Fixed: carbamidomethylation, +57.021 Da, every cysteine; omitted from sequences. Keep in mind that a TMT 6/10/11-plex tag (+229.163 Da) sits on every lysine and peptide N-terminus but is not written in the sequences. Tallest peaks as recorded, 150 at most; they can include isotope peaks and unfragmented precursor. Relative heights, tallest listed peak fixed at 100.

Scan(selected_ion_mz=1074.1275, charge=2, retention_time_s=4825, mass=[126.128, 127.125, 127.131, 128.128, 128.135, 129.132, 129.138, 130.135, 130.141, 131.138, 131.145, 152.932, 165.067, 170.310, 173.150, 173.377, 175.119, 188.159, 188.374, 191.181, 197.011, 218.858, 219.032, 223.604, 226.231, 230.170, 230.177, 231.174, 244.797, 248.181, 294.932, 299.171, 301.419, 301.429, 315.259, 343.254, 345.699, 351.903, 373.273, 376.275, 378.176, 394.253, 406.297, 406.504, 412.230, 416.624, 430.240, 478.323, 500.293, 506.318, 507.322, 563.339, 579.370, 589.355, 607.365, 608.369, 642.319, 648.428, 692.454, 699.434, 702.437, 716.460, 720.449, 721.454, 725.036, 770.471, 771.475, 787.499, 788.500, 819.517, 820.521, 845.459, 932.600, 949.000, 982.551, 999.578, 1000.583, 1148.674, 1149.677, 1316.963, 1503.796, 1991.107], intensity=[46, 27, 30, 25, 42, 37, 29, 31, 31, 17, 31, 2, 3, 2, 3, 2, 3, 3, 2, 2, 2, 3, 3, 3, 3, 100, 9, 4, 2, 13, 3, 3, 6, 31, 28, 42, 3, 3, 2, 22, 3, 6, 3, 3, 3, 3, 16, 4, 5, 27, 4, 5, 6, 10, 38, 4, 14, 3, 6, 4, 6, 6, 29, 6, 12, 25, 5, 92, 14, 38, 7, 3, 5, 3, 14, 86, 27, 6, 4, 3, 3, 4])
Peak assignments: tag ion = 230.170; y5+ = 787.499; y7+ = 999.578; reporter ion = 126.128; b1+ = 343.254; reporter ion = 128.135; b3+ = 607.365; b5+ = 819.517; reporter ion = 129.132; reporter ion = 130.135; reporter ion = 131.145; reporter ion = 130.141; reporter ion = 127.131; b4+ = 720.449; reporter ion = 129.138; a1+ = 315.259; b2+ = 506.318; reporter ion = 127.125; y7+ 13C = 1000.583; y5-NH3+ = 770.471; reporter ion = 128.128; y1+ = 376.275; reporter ion = 131.138; y7-NH3+ = 982.551; y5+ 13C = 788.500; b3-H2O+ = 589.355; b5+ 13C = 820.521; b8+ = 1148.674; a3+ = 579.370; b4-H2O+ = 702.437; y4+ = 716.460; a4+ = 692.454; b4+ 13C = 721.454; b6+ = 932.600; y5-NH3+ 13C = 771.475; y7++ = 500.293; a2+ = 478.323; y4-NH3+ = 699.434; b8+ 13C = 1149.677; b3+ 13C = 608.369; tag ion 13C = 231.174; b2+ 13C = 507.322; internal APSR = 412.230
Call: LYTLVLTDPDAPSRK (99%)
Modified residues: only the fixed ones; Formula: C92[13C]8H165N21[15N]2O28; Mass error: +0.0 ppm; Bonds covered: 10 of 14; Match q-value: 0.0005; Protein match: Phosphatidylethanolamine-binding protein 1 (Pebp1, P70296); Neutral mass: 2146.240 Da

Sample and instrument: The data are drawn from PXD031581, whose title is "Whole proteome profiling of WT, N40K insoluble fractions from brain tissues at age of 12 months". This sample is of Mus musculus origin. The proteins underwent trypsin digestion. These are HCD spectra acquired on Q Exactive HF.